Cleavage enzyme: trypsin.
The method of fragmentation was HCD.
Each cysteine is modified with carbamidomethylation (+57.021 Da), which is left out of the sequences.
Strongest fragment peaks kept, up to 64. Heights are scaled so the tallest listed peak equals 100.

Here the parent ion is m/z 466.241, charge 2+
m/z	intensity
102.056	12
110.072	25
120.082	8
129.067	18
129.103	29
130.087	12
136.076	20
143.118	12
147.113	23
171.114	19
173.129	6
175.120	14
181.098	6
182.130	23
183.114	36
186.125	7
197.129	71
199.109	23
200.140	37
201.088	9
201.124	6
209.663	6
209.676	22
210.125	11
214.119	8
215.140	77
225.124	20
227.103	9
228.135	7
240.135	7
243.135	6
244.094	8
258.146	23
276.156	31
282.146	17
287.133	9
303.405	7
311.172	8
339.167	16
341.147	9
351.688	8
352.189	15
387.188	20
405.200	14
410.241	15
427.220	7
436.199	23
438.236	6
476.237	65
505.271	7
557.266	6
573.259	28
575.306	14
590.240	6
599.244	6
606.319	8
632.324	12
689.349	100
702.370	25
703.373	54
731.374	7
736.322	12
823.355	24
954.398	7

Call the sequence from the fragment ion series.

The uncharged mass of the precursor at m/z 466.241 (2+) is 930.467 Da.

From the C-terminus, the y series, with water plus one proton (19.018) as its origin:
y1 147.113: +128.095 = K
y2 276.156: +129.043 = E
y3 405.200: +129.044 = E
y4 476.237: +71.037 = A
y5 575.306: +99.069 = V
y6 632.324: +57.018 = G
y7 689.349: +57.025 = G
Spacing between the final y ion and MH+: 242.13 = tentatively E + L/I, or K + N, order unknown

Reading, N- to C-terminus: [242.13]GGVAEEK (unresolved stretches are given as masses).

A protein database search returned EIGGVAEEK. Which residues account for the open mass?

The gap of 242.13 is EI, calculated 242.127.
Calculated mass 930.466 Da; observed 930.467 Da.

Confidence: 99%
Fragment assignments: 102.056 a1+ | 129.103 y1-H2O+ | 130.087 y1-NH3+ | 147.113 y1+ | 214.119 internal-GGV | 215.140 a2+ | 225.124 b2-H2O+ | 228.135 internal-IGG | 243.135 b2+ | 258.146 y2-H2O+ | 276.156 y2+ | 282.146 b3-H2O+ | 339.167 b4-H2O+ | 387.188 y3-H2O+ | 405.200 y3+ | 438.236 b5-H2O+ | 476.237 y4+ | 575.306 y5+ | 632.324 y6+ | 689.349 y7+